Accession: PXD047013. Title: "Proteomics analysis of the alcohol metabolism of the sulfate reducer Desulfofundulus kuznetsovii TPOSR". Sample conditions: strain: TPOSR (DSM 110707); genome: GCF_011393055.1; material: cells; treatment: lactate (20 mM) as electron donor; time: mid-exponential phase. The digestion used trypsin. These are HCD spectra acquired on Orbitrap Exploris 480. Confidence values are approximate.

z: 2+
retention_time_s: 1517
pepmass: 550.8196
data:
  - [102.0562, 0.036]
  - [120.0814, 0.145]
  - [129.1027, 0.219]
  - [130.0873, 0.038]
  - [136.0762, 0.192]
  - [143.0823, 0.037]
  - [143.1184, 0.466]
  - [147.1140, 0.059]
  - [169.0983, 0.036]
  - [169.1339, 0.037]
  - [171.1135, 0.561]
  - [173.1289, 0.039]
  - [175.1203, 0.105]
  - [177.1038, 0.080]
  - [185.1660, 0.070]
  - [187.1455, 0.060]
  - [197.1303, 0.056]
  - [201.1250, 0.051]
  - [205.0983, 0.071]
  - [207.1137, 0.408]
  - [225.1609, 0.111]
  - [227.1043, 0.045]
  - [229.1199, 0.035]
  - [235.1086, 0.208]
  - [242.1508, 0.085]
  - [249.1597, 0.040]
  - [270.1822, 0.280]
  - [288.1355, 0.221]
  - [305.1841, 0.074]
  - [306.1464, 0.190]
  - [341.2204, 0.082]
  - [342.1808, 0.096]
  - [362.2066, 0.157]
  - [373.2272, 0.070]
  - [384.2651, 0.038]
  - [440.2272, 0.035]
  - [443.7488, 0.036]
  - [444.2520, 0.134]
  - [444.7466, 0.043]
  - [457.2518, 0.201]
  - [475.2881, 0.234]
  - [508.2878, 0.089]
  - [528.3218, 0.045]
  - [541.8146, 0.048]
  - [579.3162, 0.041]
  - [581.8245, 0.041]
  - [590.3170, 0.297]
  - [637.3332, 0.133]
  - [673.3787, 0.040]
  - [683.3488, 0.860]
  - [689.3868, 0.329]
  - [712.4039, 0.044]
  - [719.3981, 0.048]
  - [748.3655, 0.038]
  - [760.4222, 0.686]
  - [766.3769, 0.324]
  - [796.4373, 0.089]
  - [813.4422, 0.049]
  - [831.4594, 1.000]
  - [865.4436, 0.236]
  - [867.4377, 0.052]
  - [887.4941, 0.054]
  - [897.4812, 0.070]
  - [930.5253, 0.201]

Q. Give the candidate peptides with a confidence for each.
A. GLVAAVDLGGTK
Conf.: near certain, 99%

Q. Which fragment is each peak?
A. y1 at 147.1140, y3 at 305.1841, y4 at 362.2066, y5 at 475.2881, y6 at 590.3170, y7 at 689.3868, y8 at 760.4222, y9 at 831.4594, y10 at 930.5253, b2 at 171.1135, b3 at 270.1822, b4 at 341.2204, y1-H2O at 129.1027, y1-NH3 at 130.0873, y9-H2O at 813.4422, y10-NH3++ at 457.2518, a2 at 143.1184, p-H2O++ at 541.8146, internal AA at 143.0823, internal DL-CO at 201.1250, internal DL at 229.1199, internal VAA at 242.1508

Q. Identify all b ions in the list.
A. b2, b3 and b4.

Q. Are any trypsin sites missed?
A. No missed sites.

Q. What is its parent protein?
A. Glucokinase (SAMN02745219_00582, A0A1M6C3P7, Desulfofundulus thermosubterraneus), residues 3 to 14.